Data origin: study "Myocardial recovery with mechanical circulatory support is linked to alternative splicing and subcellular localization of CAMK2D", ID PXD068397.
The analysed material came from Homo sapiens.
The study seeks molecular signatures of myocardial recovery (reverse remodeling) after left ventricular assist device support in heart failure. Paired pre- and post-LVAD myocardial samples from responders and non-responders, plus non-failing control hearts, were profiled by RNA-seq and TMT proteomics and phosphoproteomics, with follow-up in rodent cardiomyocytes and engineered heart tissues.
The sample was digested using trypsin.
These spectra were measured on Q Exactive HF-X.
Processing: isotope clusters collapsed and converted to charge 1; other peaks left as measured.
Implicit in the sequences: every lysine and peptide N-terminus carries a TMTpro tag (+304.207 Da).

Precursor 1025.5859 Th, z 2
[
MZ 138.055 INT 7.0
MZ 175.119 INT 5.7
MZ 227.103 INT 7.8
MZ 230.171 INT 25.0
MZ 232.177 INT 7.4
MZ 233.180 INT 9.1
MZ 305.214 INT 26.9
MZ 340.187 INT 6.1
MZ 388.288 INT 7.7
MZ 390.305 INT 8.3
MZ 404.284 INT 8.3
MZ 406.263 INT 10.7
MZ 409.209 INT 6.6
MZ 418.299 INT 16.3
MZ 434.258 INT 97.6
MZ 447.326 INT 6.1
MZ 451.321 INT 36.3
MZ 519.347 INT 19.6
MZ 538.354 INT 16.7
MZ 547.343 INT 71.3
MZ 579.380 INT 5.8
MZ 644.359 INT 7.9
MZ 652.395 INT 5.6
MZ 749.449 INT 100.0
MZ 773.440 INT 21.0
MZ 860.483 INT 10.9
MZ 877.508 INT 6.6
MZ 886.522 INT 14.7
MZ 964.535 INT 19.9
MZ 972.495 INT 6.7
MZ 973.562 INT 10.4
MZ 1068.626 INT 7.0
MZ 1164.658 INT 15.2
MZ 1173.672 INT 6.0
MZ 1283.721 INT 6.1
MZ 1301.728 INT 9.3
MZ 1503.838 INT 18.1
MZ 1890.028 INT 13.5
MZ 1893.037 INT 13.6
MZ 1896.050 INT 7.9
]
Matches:
1. EIPEISISQPNSK | near certain, 99%
Theoretical neutral mass: 2049.1603 Da
Mass error: -1.5 ppm
Matched intensity: 77%
Backbone bonds with an ion: 11 of 12
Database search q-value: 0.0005
Source protein: Unconventional myosin-XVIIIb (MYO18B, Q8IUG5)
Protein positions: 66-78
Species: Homo sapiens
Neutral mass: 2049.157 Da
Order taken from the database: P3-E4
Marked peaks: 451.321 is y1+ +K, 538.354 is y2+ +S, 652.395 is y3+ +N, 749.449 is y4+ +P, 877.508 is y5+ +Q, 964.535 is y6+ +S, 1164.658 is y8+ +SI, 1503.838 is y11+ +PEI, 434.258 is b1+ +E, 547.343 is b2+ +I, 773.440 is b4+ +PE, 886.522 is b5+ +I, 973.562 is b6+ +S, 1173.672 is b8+ +IS, 1301.728 is b9+ +Q, 860.483 is y5-NH3+, 1068.626 is b7-H2O+, 1283.721 is b9-H2O+, 406.263 is a1+, 519.347 is a2+, 227.103 is PE internal, 340.187 is IPE internal, 305.214 is whole tag